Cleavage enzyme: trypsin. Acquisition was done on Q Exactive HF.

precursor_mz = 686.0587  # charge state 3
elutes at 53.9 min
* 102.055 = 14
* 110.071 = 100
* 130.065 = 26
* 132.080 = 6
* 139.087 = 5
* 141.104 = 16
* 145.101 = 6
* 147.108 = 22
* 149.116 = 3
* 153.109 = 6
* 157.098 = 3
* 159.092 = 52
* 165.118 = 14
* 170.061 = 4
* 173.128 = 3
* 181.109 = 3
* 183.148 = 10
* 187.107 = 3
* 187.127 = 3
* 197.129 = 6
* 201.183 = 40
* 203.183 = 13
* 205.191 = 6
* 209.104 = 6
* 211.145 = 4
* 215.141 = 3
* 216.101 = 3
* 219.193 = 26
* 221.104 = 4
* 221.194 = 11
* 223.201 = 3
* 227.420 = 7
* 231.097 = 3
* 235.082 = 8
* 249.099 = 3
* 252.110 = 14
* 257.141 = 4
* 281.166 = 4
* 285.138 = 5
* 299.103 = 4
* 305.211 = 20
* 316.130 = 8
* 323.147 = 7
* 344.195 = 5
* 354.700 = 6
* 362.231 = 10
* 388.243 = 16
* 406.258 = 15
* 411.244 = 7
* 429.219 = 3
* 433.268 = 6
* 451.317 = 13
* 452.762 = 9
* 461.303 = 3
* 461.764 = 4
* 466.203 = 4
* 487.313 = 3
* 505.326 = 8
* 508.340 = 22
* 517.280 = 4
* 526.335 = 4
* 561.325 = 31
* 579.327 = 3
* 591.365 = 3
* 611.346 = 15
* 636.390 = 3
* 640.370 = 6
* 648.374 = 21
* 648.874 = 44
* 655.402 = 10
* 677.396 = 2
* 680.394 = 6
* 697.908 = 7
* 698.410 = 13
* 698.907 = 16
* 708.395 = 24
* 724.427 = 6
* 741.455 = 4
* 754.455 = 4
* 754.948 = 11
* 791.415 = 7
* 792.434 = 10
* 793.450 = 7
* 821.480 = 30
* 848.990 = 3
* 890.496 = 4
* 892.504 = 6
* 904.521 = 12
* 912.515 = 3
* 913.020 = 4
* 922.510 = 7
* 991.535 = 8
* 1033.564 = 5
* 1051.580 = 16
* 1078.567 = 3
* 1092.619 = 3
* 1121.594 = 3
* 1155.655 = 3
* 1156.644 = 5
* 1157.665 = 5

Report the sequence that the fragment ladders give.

The precursor appears at m/z 686.0587 with charge 3+; its neutral mass is 2055.154 Da.

Reading from the C-terminal end, the y series starts at water plus a proton (19.018):
y1 451.317: +432.299 = K(+304.21)
y2 611.346: +160.029 = C(+57.02)
y3 724.427: +113.081 = L/I
y5 892.504: +168.077 = possibly A + P (order not shown)
Remaining mass between the last y ion and MH+: 1163.66 = residues not identified by this step

b series, read from the N-terminus, starting from a proton (1.007):
b1 362.231: +361.224 = G with the terminal +304.21
b2 433.268: +71.037 = A
b3 561.325: +128.057 = Q
b4 708.395: +147.070 = F
b5 821.480: +113.085 = L/I
b6 922.510: +101.030 = T

Joining the ladders at b 922.510 and y 892.504: 242.15 = residues not identified by this step

Partial sequence: [+304.2054]-GAQFLT(242.15 Da)(168.077 Da)LC[+57.0215]K[+304.2054]. Leu and Ile weigh the same, so both are written L.

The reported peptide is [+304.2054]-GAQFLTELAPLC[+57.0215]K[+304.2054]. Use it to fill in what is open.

The gap of 242.15 is EL, calculated 242.127.
The gap of 168.077 is AP, calculated 168.090.
Its calculated mass is 2055.165 Da, and the precursor gives 2055.154.

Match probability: 99%
Fragment matches: 561.325 = b(3) | 821.480 = b(5) | 708.395 = b(4) | 305.211 = cleaved tag | 1051.580 = b(7) | 611.346 = y(2) | 102.055 = imm. E | 451.317 = y(1) | 904.521 = b(6)-H2O | 362.231 = b(1) | 411.244 = y(4)++ | 922.510 = b(6) | 680.394 = parent-NH3+++ | 433.268 = b(2) | 892.504 = y(5) | 724.427 = y(3) | 1033.564 = b(7)-H2O